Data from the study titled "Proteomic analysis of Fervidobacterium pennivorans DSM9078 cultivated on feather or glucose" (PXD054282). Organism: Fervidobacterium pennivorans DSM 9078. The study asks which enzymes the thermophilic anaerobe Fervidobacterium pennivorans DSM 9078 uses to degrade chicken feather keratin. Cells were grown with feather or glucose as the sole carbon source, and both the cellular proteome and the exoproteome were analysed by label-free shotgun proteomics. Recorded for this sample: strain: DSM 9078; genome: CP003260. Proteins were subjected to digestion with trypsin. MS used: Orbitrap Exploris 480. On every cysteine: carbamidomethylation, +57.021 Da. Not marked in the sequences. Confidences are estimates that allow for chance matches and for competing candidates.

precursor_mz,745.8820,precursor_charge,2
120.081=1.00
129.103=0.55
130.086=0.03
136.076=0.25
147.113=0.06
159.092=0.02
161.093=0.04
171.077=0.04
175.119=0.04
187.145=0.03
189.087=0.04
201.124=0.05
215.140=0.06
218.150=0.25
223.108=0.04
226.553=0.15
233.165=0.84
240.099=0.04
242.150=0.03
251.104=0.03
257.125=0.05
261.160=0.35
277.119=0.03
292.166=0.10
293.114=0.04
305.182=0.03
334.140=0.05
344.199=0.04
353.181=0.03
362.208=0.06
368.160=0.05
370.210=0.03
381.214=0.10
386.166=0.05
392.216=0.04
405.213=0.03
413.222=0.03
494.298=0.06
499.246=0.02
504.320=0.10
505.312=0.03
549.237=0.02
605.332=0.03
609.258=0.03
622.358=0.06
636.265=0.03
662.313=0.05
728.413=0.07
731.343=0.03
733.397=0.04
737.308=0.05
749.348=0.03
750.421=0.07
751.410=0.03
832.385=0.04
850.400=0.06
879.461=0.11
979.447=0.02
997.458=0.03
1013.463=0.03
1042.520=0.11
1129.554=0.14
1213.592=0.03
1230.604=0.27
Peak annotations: {"218.150": "y2", "381.214": "y3", "494.298": "y4", "622.358": "y5", "750.421": "y6", "879.461": "y7", "1042.520": "y8", "1129.554": "y9", "1230.604": "y10", "261.160": "b2", "362.208": "b3", "997.458": "b8", "201.124": "y2-NH3", "605.332": "y5-NH3", "733.397": "y6-NH3", "344.199": "b3-H2O", "979.447": "b8-H2O", "233.165": "a2", "161.093": "int(TS-CO)", "171.077": "int(TS-H2O)", "187.145": "int(LT-CO)", "189.087": "int(TS)", "215.140": "int(LT)", "223.108": "int(SY-CO)", "242.150": "int(QL)", "251.104": "int(SY)", "257.125": "int(QQ)", "292.166": "int(YK)", "293.114": "int(YE)", "368.160": "int(EQQ-H2O)", "370.210": "int(QQL)", "386.166": "int(EQQ)", "405.213": "int(QLY)", "120.081": "immonium F", "136.076": "immonium Y"}
Match: FLTSYEQQLYKA 99%
Mods: none
Calculated monoisotopic mass: 1489.7453 Da
Backbone bonds with an ion: 9 of 11
Organism: Fervidobacterium pennivorans
Precursor neutral mass: 1489.749 Da